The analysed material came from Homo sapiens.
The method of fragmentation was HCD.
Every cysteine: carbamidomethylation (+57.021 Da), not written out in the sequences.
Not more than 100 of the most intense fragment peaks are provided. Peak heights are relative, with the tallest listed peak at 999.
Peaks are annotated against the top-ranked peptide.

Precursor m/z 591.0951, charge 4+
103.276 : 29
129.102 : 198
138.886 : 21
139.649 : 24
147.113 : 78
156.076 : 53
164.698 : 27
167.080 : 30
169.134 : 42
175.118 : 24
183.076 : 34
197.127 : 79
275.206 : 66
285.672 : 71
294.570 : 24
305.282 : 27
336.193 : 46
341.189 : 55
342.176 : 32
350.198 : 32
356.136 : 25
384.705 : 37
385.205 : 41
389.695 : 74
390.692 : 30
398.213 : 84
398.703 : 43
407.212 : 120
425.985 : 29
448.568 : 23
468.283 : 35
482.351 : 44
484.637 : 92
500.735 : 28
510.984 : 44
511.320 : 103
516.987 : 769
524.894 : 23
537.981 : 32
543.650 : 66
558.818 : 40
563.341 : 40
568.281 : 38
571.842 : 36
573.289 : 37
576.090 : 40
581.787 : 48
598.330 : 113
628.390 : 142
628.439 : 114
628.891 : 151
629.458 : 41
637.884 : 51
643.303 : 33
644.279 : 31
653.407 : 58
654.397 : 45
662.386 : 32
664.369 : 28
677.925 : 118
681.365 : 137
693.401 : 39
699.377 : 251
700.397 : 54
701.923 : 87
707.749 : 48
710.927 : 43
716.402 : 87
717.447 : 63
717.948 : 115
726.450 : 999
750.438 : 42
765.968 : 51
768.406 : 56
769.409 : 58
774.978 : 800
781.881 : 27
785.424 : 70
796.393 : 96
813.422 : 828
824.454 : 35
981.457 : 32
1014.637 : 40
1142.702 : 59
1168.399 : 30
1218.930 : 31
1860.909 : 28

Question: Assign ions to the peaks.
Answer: 726.450 [y12²⁺], 813.422 [b7], 774.978 [y13²⁺], 516.987 [y13³⁺], 699.377 [b6], 129.102 [y1-H2O], 628.891 [y10²⁺+i], 628.390 [y10²⁺], 681.365 [b6-H2O], 407.212 [b7²⁺], 677.925 [y11²⁺], 598.330 [b5], 796.393 [b7-NH3], 484.637 [y12³⁺], 398.213 [b7-H2O²⁺], 197.127 [internal PV], 147.113 [y1], 785.424 [a7], 275.206 [y2], 717.447 [y12-H2O²⁺], 1142.702 [y9], 341.189 [b6-H2O²⁺], 765.968 [y13-H2O²⁺], 398.703 [b7-NH3²⁺], 169.134 [internal PV-CO], 563.341 [y9-NH3²⁺], 1014.637 [y8], 571.842 [y9²⁺], 350.198 [b6²⁺], 664.369 [internal PPVIQE]

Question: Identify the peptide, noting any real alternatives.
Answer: LQREATNPPVIQEEKPKKKK - 0.99

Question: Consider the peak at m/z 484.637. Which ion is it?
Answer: The ion y12³⁺ gives the peak at m/z 484.637; it corresponds to the last 12 residues (PVIQEEKPKKKK), charge 3+.

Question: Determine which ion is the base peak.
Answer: m/z 726.450 is due to y12²⁺, that is, the last 12 residues (PVIQEEKPKKKK), charge 2+.